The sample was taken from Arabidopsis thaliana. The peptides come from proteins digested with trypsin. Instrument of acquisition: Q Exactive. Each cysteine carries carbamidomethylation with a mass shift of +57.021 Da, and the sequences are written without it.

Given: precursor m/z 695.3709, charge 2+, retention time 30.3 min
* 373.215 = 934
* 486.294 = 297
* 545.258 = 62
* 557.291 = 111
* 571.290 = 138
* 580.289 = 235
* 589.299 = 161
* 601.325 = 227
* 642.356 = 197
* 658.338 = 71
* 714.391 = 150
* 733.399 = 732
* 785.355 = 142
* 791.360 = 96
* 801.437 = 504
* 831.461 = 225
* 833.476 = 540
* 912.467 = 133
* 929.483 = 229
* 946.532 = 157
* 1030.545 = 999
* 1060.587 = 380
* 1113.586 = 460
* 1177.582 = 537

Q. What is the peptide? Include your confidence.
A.
* IVM(ox)TQSLDLPEK	near certain

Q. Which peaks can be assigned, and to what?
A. 373.215 -> y3; 486.294 -> y4; 571.290 -> b5-18; 580.289 -> y10-18(2+); 589.299 -> b5; 601.325 -> y5; 714.391 -> y6; 801.437 -> y7; 912.467 -> y8-17; 929.483 -> y8; 1030.545 -> y9; 1113.586 -> y10-64; 1177.582 -> y10